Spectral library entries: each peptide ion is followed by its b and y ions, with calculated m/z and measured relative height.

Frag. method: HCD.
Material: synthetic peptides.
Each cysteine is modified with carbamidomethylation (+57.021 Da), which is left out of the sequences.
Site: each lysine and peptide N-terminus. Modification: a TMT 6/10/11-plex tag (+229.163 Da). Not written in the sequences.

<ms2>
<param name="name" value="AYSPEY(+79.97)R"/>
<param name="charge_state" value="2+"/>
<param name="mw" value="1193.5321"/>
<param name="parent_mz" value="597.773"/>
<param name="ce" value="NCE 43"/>
<Mz>175.119 301.207 418.149 464.271 551.303 644.244 648.355 731.276 777.398 894.339</Mz>
<rel_int>74 71 100 56 87 31 2 20 38 17</rel_int>
<label>"y1" "b1" "y2" "b2" "b3" "y4" "b4" "y5" "b5" "y6"</label>
</ms2>

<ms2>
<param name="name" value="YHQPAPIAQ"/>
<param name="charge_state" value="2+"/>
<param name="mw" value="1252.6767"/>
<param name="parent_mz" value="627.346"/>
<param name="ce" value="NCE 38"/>
<Mz>147.076 218.114 378.206 393.234 413.724 428.250 462.250 518.792 530.292 658.351 755.404 826.441</Mz>
<rel_int>21 29 30 17 100 23 9 4 53 76 14 38</rel_int>
<label>"y1" "y2" "b4^2+" "b1" "b5^2+" "y4" "b6^2+" "b7^2+" "b2" "b3" "b4" "b5"</label>
</ms2>

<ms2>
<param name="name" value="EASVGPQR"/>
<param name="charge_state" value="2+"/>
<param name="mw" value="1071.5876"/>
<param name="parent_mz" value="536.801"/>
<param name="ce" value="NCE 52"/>
<Mz>175.119 359.213 400.230 430.250 457.252 517.282 616.350 673.372 714.389</Mz>
<rel_int>84 45 15 33 21 100 21 35 17</rel_int>
<label>"y1" "b1" "y3" "b2" "y4" "b3" "b4" "b5" "y7"</label>
</ms2>

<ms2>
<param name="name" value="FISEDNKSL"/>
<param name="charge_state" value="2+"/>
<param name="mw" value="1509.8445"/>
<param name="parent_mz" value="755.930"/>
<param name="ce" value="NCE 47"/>
<Mz>377.239 490.323 576.392 577.355 690.435 706.397 805.462 821.424 934.504 935.467 1021.536 1134.620</Mz>
<rel_int>100 26 8 17 11 6 3 17 2 4 4 2</rel_int>
<label>"b1" "b2" "y3" "b3" "y4" "b4" "y5" "b5" "y6" "b6" "y7" "y8"</label>
</ms2>

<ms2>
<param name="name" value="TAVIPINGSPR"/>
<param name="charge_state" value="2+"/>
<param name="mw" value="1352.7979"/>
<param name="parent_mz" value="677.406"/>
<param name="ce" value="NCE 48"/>
<Mz>175.119 272.172 331.218 359.204 402.255 416.225 501.323 530.268 614.407 643.352 740.405 824.544 853.489 952.557 1023.595</Mz>
<rel_int>23 27 47 4 100 8 94 5 43 2 13 1 3 2 3</rel_int>
<label>"y1" "y2" "b1" "y3" "b2" "y4" "b3" "y5" "b4" "y6" "y7" "b6" "y8" "y9" "y10"</label>
</ms2>

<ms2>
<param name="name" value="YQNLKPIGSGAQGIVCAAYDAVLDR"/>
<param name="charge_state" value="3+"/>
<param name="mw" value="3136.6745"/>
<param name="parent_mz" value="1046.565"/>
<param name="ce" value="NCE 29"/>
<Mz>175.119 393.234 403.230 521.292 553.342 573.336 635.335 658.411 686.921 688.362 730.437 748.419 758.948 794.467 851.426 858.496 887.007 922.463 943.549 993.083 1073.098 1105.677 1108.617 1144.135 1153.531 1195.639 1225.667 1252.599 1283.180 1318.699 1365.683 1368.233 1373.231 1422.705 1482.289 1550.763 1678.822 1822.875</Mz>
<rel_int>75 20 9 17 100 78 8 67 21 12 22 16 34 37 23 61 96 21 89 71 28 50 22 21 64 23 11 64 36 18 15 11 10 45 29 15 22 22</rel_int>
<label>"y1" "b1" "y3" "b2" "b5^2+" "y5" "b3" "b7^2+" "b8^2+" "y6" "b9^2+" "b4" "b10^2+" "b11^2+" "y7" "b12^2+" "b13^2+" "y8" "b14^2+" "b15^2+" "b16^2+" "b5" "b17^2+" "b18^2+" "y10" "y21^2+" "b19^2+" "y11" "b20^2+" "b21^2+" "y12" "b22^2+" "y24^2+" "y13" "b24^2+" "y14" "y16" "y18"</label>
</ms2>

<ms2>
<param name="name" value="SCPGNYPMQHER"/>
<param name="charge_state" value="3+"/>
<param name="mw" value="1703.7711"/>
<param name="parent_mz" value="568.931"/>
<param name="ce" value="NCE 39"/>
<Mz>175.119 221.114 304.162 317.202 350.663 399.190 441.220 477.233 480.721 569.279 574.286 631.307 700.320 701.316 745.350 797.372 908.413 960.436 1074.479 1131.500</Mz>
<rel_int>21 2 8 11 7 21 16 100 3 32 2 39 38 10 74 91 7 9 3 1</rel_int>
<label>"y1" "y3^2+" "y2" "b1" "y5^2+" "y6^2+" "y3" "b2" "y7^2+" "y4" "b3" "b4" "y5" "b10^2+" "b5" "y6" "b6" "y7" "y8" "y9"</label>
</ms2>

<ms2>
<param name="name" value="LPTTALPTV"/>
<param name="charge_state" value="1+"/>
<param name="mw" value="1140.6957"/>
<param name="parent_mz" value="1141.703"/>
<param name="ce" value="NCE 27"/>
<Mz>316.187 343.254 429.271 440.307 541.355 642.402 713.440 799.456 826.524 923.576 1024.624</Mz>
<rel_int>5 20 2 1 4 8 36 13 100 1 4</rel_int>
<label>"y3" "b1" "y4" "b2" "b3" "b4" "b5" "y8" "b6" "b7" "b8"</label>
</ms2>